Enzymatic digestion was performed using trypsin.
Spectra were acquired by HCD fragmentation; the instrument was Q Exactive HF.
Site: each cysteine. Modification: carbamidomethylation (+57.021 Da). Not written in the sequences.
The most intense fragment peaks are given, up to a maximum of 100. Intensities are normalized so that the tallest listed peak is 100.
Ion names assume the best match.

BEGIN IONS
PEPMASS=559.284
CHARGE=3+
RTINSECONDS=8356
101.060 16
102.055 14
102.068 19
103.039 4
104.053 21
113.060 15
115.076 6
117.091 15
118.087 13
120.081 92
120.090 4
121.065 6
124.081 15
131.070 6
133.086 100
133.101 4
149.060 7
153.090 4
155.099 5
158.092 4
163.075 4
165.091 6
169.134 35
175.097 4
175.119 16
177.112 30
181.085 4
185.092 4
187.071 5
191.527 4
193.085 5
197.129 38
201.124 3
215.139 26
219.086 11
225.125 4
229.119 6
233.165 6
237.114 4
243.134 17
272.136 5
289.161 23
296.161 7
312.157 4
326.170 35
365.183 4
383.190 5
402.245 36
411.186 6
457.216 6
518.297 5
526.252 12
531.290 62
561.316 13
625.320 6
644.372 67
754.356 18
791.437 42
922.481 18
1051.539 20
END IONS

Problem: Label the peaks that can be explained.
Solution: 175.12 (y1); 289.16 (y2); 402.25 (y3); 531.29 (y4); 644.37 (y5); 791.44 (y6); 922.48 (y7); 1051.54 (y8); 243.13 (b2); 526.25 (b5); 625.32 (b6); 754.36 (b7); 158.09 (y1-NH3); 272.14 (y2-NH3); 225.13 (b2-H2O); 296.16 (b3-H2O); 411.19 (b4-H2O); 102.06 (a1); 215.14 (a2); 169.13 (int(PV-CO)); 187.07 (int(AD)); 197.13 (int(PV)); 201.12 (int(VE-CO)); 229.12 (int(VE)); 312.16 (int(DPV)); 326.17 (int(PVE)); 383.19 (int(ADPV)); 104.05 (immonium M); 120.08 (immonium F)

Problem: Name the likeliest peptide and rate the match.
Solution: EIADPVEMFLELNR (almost certain, 99%)

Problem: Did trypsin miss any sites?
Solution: Zero missed sites.

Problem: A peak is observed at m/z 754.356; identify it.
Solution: That peak, m/z 754.356, is b7: the first 7 residues (EIADPVE), charge 1+.

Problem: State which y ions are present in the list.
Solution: y1, y2, y3, y4, y5, y6, y7 and y8.